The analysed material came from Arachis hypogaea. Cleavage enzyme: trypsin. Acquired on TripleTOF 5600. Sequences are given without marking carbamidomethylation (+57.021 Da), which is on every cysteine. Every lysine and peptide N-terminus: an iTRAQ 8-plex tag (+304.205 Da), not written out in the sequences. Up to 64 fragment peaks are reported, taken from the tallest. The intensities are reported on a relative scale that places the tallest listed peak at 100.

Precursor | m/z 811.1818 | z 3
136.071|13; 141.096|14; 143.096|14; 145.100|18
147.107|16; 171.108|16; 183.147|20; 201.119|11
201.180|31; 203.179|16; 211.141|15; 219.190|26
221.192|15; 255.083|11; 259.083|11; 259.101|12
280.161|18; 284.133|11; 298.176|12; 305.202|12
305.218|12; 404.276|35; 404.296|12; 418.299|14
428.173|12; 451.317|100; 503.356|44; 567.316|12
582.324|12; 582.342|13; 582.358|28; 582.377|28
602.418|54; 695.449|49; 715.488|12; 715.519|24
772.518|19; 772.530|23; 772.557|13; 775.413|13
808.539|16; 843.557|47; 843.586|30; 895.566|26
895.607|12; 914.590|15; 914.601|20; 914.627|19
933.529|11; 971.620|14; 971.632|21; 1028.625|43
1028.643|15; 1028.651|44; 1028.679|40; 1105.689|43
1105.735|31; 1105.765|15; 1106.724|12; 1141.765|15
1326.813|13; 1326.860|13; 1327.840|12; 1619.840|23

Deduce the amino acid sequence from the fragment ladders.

Given a precursor m/z of 811.1818 and a charge of 3+, the neutral mass equals 2430.524 Da.

Start at 19.018 (water plus a proton) and follow the y series from the C-terminus:
y1 451.317: +432.299 = K(+304.21)
y2 582.358: +131.041 = M
y3 695.449: +113.091 = L/I
y4 808.539: +113.090 = L/I
y5 895.566: +87.027 = S
y7 1105.689: +210.123 = possibly L/I + P
From the last y ion to the whole peptide (MH+): 1325.84 = residues not identified by this step

b ions: N-terminus first, starting mass one proton (1.007):
b1 404.276: +403.269 = V with the terminal +304.21
b2 503.356: +99.080 = V
b3 602.418: +99.062 = V
b4 715.488: +113.070 = L/I
b5 772.518: +57.030 = G
b6 843.557: +71.039 = A
b7 914.601: +71.044 = A
b8 971.620: +57.019 = G
b9 1028.643: +57.023 = G
b? 1326.813: +298.170 = residues not identified by this step

Partial sequence: VVVLGAAGG<298.170><210.123>SLLMK. L = Leu or Ile.

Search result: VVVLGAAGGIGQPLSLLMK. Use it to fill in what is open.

Gap 298.170 -> IGQ (298.164)
Gap 210.123 -> PL (210.137)
Peptide mass: 2430.486 Da (calculated).

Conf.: confident
Fragment ions: 451.317 = y_1+, 602.418 = b_3+, 695.449 = y_3+, 843.557 = b_6+, 503.356 = b_2+, 1105.689 = y_7+, 404.276 = b_1+, 582.358 = y_2+, 895.566 = y_5+, 914.601 = b_7+, 772.518 = b_5+, 808.539 = y_4+, 1028.643 = b_9+, 971.620 = b_8+, 1326.813 = b_12+, 715.488 = b_4+, 298.176 = int(PLS)